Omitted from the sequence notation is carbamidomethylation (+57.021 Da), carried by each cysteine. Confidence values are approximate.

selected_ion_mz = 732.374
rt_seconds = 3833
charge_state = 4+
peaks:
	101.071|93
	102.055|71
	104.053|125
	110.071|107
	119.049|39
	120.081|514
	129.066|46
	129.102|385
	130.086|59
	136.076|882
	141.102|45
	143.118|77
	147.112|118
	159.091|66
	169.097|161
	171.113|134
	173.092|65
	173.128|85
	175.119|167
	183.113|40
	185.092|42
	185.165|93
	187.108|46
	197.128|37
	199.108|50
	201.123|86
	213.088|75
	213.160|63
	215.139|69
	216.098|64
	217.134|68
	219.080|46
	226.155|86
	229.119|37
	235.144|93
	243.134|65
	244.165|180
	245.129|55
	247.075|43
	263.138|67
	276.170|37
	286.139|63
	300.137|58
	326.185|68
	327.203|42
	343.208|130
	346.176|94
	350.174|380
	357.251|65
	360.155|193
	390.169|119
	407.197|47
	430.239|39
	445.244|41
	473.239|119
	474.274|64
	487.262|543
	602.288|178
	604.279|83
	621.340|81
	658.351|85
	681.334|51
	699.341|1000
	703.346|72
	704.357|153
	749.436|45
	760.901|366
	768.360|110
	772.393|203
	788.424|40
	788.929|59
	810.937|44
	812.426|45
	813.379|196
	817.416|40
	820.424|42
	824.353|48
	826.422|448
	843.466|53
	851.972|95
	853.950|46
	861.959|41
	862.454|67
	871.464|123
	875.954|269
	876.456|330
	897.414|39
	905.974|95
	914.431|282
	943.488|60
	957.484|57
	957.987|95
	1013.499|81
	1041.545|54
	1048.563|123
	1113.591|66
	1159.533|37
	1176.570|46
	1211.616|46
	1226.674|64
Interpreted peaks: y1 (175.12), y3 (343.21), y4 (430.24), y5 (487.26), y6 (602.29), y7 (699.34), y7++ (350.17), y8 (813.38), y8++ (407.20), y9 (914.43), y10 (1013.50), y11 (1176.57), b2 (199.11), b3 (327.20), b4 (474.27), b5 (621.34), b6 (749.44), b9 (1048.56), b12++ (704.36), b13++ (760.90), b14++ (826.42), b15++ (875.95), b16++ (957.48), y3-NH3 (326.19), y7-H2O (681.33), y9-NH3 (897.41), y11-NH3 (1159.53), b14-H2O++ (817.42), a2 (171.11), internal PA-CO (141.10), internal PA (169.10), internal VT-CO (173.13), internal VT-H2O (183.11), internal SP (185.09), internal VT (201.12), internal PD (213.09), internal TN (216.10), internal PF-CO (217.13), internal PK (226.16), internal DL (229.12), internal VY-CO (235.14), internal PF (245.13), internal VY (263.14), internal KF (276.17), internal PAM (300.14), internal PFD (360.16), internal PFDL (473.24), internal PFDLM (604.28), internal PFDLMV (703.35), immonium M (104.05), immonium F (120.08), immonium Y (136.08), b15++ M+1 (876.46), b16++ M+1 (957.99)
Suggested sequence: TPKFFKPAMPFDLMVYVTNPDGSPAR (secure)
Share of listed intensity explained: 70%
From protein: Complement C3 (C3, Q2UVX4)
Location: 359-384
Species: Bos taurus
Residues the ladder does not order: T1-P2, P7-M9, P10-D12, P24-A25

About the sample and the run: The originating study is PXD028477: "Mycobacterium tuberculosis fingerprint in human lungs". Organisms in this study: Homo sapiens and Mycobacterium tuberculosis H37Rv. Experimental condition: material: exhaled breath condensate; extract: total protein, trypsin digest. The proteins underwent trypsin digestion. MS instrument: Q Exactive HF-X.